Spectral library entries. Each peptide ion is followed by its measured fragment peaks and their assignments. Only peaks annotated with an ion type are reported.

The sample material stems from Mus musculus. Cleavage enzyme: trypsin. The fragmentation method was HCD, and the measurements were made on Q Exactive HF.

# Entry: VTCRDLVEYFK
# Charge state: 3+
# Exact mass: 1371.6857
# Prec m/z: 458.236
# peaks
102.056,0.104 <imm. E>
120.081,1.000 <imm. F>
129.102,0.554 <y1-H2O+>
130.086,0.404 <y1-NH3+>
136.076,0.521 <imm. Y>
147.113,0.673 <y1+>
173.128,0.189 <a2+>
201.124,0.085 <b2+>
294.181,0.425 <y2+>
575.259,0.155 <b5+>
586.287,0.190 <y4+>
586.792,0.222 <y9++>
587.293,0.237 <y9++ isotope>
637.315,0.891 <y10++>
688.341,0.318 <b6+>
//
Estimated probability: 99%

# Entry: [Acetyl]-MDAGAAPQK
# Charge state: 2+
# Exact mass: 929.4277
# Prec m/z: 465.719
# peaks
101.071,0.192 <imm. Q>
104.053,0.330 <imm. M>
129.102,1.000 <y1-H2O+>
130.086,0.769 <y1-NH3+>
146.063,0.531 <a1+>
147.113,0.919 <y1+>
174.058,0.603 <b1+>
289.085,0.432 <b2+>
372.224,0.886 <y3+>
443.263,0.235 <y4+>
571.320,0.552 <y6+>
642.350,0.180 <y7+>
757.383,0.322 <y8+>
//
Estimated probability: 99%